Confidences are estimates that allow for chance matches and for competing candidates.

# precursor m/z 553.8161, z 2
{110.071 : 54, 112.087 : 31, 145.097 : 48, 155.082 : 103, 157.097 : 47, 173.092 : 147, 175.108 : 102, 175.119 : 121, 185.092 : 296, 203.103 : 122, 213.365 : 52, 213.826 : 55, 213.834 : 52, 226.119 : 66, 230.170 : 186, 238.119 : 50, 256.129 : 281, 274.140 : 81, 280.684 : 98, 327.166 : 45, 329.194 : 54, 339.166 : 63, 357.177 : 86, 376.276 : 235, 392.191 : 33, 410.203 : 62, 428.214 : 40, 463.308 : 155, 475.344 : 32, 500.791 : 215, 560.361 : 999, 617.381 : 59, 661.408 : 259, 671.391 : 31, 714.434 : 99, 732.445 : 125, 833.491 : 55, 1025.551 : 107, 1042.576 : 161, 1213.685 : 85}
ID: TTATATPSK(tmt)
P(correct): 99%
Mods: a TMT 6/10/11-plex tag on K9 | Theoretical neutral mass: 1105.6182 Da | Explained intensity: 69% | Species: Homo sapiens | Neutral mass: 1105.618 Da | Residues the ladder does not order: none
Peak annotations: 376.276: y1; 463.308: y2; 560.361: y3; 661.408: y4; 732.445: y5; 833.491: y6; 203.103: b2; 274.140: b3; 714.434: y5-H2O; 185.092: b2-H2O; 256.129: b3-H2O; 357.177: b4-H2O; 428.214: b5-H2O; 175.108: a2; 145.097: int TA-CO; 155.082: int TA-H2O; 173.092: int TA; 230.170: tag ion

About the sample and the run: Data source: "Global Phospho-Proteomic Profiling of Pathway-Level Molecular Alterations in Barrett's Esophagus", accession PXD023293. Material from Homo sapiens was analysed. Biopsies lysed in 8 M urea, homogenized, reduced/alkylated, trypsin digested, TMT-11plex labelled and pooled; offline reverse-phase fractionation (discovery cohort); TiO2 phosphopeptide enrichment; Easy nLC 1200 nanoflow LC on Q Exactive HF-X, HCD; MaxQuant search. Digestion of the proteins employed trypsin. Analysis was carried out on Q Exactive HF-X. Note that fragments of known charge are reported as if singly charged.